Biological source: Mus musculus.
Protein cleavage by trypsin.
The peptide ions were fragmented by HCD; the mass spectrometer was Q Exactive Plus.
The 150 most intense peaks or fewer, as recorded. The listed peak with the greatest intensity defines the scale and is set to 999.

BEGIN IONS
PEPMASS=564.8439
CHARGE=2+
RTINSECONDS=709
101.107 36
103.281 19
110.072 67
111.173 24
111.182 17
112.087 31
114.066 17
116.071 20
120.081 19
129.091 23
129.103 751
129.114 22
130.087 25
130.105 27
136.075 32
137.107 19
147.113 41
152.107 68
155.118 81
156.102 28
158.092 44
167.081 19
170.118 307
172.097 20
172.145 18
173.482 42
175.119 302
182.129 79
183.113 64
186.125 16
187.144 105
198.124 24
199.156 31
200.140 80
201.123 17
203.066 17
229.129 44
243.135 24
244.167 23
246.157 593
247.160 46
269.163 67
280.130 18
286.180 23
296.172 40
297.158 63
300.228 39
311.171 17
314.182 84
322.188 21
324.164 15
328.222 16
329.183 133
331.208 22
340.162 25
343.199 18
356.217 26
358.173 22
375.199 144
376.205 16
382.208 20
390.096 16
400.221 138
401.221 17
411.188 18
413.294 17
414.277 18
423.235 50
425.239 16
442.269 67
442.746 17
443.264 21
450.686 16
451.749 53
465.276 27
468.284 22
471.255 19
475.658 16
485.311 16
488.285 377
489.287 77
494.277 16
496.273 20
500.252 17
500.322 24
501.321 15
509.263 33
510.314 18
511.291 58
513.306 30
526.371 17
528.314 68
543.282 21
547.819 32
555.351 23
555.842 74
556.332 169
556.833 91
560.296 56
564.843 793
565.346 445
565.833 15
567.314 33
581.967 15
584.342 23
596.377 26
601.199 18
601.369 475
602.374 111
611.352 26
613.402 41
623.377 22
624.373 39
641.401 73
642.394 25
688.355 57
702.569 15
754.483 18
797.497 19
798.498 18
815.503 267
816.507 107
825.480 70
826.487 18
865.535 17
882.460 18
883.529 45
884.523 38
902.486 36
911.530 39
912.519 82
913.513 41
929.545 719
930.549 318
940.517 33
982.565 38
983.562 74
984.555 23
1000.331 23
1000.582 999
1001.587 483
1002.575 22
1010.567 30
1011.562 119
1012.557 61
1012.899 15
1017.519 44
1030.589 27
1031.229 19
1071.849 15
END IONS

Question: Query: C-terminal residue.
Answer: Arginine (R).

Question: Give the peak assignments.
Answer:
101.107 → a_1
112.087 → immonium R-NH3
129.114 → immonium R
158.092 → y_1-NH3
172.145 → a_2
175.119 → y_1
182.129 → b_2-H2O
183.113 → b_2-NH3
200.140 → b_2
229.129 → y_2-NH3
243.135 → internal LE
246.157 → y_2
247.160 → y_2 isotope
296.172 → b_3-H2O
297.158 → b_3-NH3
300.228 → internal K[+86.0368]I-CO
314.182 → b_3
328.222 → internal K[+86.0368]I
329.183 → internal NK[+86.0368]
356.217 → internal ILE
358.173 → y_3-NH3
375.199 → y_3
376.205 → y_3 isotope
400.221 → internal ANK[+86.0368]
401.221 → internal ANK[+86.0368] isotope
442.269 → b_7++
465.276 → y_7++
471.255 → y_4-NH3
488.285 → y_4
489.287 → y_4 isotope
500.322 → a_4
501.321 → a_4 isotope
511.291 → b_4-NH3
513.306 → internal ANK[+86.0368]I
528.314 → b_4
555.351 → internal NK[+86.0368]IL
555.842 → precursor-H2O++
556.332 → precursor-NH3++
556.833 → precursor-NH3++ isotope
564.843 → precursor++
565.346 → precursor++ isotope
584.342 → y_5-NH3
601.369 → y_5
602.374 → y_5 isotope
613.402 → a_5
624.373 → b_5-NH3
641.401 → b_5
754.483 → b_6
797.497 → y_6-H2O
798.498 → y_6-H2O isotope
815.503 → y_6
816.507 → y_6 isotope
883.529 → b_7
911.530 → y_7-H2O
912.519 → y_7-NH3
929.545 → y_7
930.549 → y_7 isotope
982.565 → y_8-H2O
983.562 → y_8-NH3
1000.582 → y_8
1001.587 → y_8 isotope

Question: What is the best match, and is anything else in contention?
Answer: KANK[+86.0368]ILEAR, 0.90

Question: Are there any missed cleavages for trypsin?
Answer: It contains 1, located after K1.